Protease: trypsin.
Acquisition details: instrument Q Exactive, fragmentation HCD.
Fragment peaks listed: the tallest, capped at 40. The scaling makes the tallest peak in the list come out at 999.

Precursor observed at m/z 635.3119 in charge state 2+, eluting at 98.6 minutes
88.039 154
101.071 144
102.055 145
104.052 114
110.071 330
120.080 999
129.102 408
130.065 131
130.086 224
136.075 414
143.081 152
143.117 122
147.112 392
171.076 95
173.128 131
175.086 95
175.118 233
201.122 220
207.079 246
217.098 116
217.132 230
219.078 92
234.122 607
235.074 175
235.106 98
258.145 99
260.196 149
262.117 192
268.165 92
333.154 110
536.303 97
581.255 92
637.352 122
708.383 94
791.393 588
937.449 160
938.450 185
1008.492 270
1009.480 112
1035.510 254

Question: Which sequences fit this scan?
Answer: NFANDATFEIK (almost certain)

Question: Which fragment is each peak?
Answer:
147.112: y1
260.196: y2
536.303: y4
637.352: y5
708.383: y6
937.449: y8
1008.492: y9
262.117: b2
333.154: b3
129.102: y1-H2O
130.086: y1-NH3
234.122: a2
88.039: immonium D
102.055: immonium E
120.080: immonium F
938.450: y8 iso1

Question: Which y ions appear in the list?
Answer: y1, y2, y4, y5, y6, y8 and y9.